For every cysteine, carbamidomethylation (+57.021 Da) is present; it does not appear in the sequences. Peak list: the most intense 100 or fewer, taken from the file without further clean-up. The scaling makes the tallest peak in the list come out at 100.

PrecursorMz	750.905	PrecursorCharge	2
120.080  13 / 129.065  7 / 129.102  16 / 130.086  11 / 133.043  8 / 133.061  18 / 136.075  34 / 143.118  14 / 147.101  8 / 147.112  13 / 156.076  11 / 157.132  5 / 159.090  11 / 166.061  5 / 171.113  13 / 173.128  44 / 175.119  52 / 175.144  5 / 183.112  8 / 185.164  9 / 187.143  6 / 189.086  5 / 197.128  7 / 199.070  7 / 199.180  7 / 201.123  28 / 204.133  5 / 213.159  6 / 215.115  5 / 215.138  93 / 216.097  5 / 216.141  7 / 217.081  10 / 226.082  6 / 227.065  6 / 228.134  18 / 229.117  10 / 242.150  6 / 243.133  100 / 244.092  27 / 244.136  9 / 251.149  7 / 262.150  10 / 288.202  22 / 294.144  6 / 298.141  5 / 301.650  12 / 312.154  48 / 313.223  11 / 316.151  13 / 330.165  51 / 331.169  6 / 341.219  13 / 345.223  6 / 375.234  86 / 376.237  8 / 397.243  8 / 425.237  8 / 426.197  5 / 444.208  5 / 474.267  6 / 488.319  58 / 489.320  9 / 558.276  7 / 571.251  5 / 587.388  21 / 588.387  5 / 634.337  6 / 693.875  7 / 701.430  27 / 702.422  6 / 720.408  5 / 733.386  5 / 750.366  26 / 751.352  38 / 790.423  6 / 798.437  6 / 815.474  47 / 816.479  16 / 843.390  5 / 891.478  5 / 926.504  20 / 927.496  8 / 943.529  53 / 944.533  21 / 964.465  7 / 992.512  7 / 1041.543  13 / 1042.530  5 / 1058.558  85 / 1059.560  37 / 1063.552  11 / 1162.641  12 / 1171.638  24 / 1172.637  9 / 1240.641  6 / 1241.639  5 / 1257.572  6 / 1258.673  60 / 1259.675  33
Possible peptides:
* LESLDQNNVLSIR [0.99]
Modifications: none | Calculated mass: 1499.7944 Da | Matched intensity: 69% | Bonds covered: 11 of 12 | Protein: Olfactomedin-4 (Olfm4, Q3UZZ4) | Location: 193-205 | Organism: Mus musculus | Precursor neutral mass: 1499.795 Da
Peak labels: [(175.12, "y1"), (288.20, "y2"), (375.23, "y3"), (488.32, "y4"), (587.39, "y5"), (701.43, "y6"), (815.47, "y7"), (943.53, "y8"), (1058.56, "y9"), (1171.64, "y10"), (1258.67, "y11"), (243.13, "b2"), (330.17, "b3"), (558.28, "b5"), (926.50, "y8-NH3"), (312.15, "b3-H2O"), (425.24, "b4-H2O"), (215.14, "a2"), (173.13, "int. SL-CO"), (183.11, "int. SL-H2O"), (185.16, "int. VL-CO"), (189.09, "int. ES-CO"), (199.07, "int. ES-H2O"), (201.12, "int. SL"), (213.16, "int. VL"), (216.10, "int. DQ-CO"), (217.08, "int. ES"), (229.12, "int. LD"), (244.09, "int. DQ"), (298.14, "int. SLD-H2O"), (316.15, "int. SLD"), (444.21, "int. SLDQ"), (216.14, "a2+i"), (244.14, "b2+i"), (331.17, "b3+i"), (376.24, "y3+i"), (489.32, "y4+i"), (588.39, "y5+i"), (816.48, "y7+i"), (944.53, "y8+i"), (1059.56, "y9+i"), (1172.64, "y10+i"), (1259.68, "y11+i")]

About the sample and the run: Sample species: Mus musculus. Recorded for this sample: material: prostate tissue small extracellular vesicles; extract: ultracentrifugation with iodixanol density cushion. The digesting enzyme was trypsin. Instrument and fragmentation method: Q Exactive HF, HCD.